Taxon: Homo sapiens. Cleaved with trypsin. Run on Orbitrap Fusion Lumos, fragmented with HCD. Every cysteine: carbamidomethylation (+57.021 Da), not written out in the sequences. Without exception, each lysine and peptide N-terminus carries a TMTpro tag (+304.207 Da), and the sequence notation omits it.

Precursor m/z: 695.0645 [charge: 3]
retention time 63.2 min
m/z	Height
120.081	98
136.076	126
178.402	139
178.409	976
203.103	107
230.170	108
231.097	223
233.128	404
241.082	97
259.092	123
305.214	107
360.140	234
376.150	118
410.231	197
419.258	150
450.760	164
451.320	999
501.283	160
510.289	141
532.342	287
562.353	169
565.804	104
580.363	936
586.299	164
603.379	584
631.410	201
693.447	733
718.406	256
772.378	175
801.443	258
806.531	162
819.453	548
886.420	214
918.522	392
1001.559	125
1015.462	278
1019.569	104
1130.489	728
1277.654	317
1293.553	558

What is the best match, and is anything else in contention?
1. NLAN[Deamidated]TVTEEILEK [99%]

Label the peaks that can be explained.
451.320,y1
580.363,y2
693.447,y3
806.531,y4
419.258,b1
532.342,b2
603.379,b3
718.406,b4
819.453,b5
918.522,b6
1019.569,b7
1277.654,b9
562.353,y2-18
801.443,b5-18
1001.559,b7-18
203.103,int. TE-28
231.097,int. TE
241.082,int. EE-18
259.092,int. EE
360.140,int. TEE
305.214,tag ion

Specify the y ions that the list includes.
y1, y2, y3 and y4.

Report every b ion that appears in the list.
b1, b2, b3, b4, b5, b6, b7 and b9.

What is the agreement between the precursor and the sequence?
theoretical_mz=695.0641; error=+0.5 ppm.

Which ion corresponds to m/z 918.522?
The ion b6 accounts for m/z 918.522: the first 6 residues (NLANTV), charge 1+.